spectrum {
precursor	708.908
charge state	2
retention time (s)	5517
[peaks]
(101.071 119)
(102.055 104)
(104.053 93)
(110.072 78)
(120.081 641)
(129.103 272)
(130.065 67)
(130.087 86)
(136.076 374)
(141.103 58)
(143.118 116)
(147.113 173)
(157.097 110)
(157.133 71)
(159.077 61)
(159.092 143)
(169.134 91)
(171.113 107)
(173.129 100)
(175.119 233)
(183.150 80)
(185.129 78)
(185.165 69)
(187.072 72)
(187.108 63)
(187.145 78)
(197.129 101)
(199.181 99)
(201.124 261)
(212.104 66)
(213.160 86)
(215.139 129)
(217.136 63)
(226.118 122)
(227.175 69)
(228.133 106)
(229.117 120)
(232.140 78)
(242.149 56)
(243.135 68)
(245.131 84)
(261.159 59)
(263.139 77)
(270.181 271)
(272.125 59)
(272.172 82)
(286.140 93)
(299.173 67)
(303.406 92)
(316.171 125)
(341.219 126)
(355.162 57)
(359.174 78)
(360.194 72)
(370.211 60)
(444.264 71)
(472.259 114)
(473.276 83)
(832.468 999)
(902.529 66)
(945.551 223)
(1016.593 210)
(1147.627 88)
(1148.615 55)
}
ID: GVLMALPVYLAGGR (99%)
Mods: none | Chemical formula: C65H109N17O16S | Calculated mass: 1415.7959 Da | Matched intensity: 43% | Bond coverage: 7 of 13 | Protein match: Mucin-2 (Fcgbp, E9Q9C6) | Location: 1338-1351 | Observed mass: 1415.801 Da | Termini: one end was not made by the enzyme
Annotation:
| m/z | ion |
|---|---|
| 832.468 | y8 |
| 136.076 | immonium Y |
| 129.103 | a2 |
| 270.181 | b3 |
| 175.119 | y1 |
| 945.551 | y9 |
| 1016.593 | y10 |
| 316.171 | LMA internal |
| 472.259 | b5 |
| 157.097 | b2 |
| 104.053 | immonium M |
| 1147.627 | y11 |
| 473.276 | LPVY internal |
| 232.140 | y2 |
| 360.194 | PVY internal |
| 444.264 | a5 |
| 299.173 | LAGG internal |
| 242.149 | LAG internal |

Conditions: The study's record names Homo sapiens and Mus musculus. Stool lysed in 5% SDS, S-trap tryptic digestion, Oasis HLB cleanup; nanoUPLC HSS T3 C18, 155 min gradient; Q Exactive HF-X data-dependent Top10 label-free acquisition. Peptides were produced with trypsin as the protease. The fragmentation method was HCD.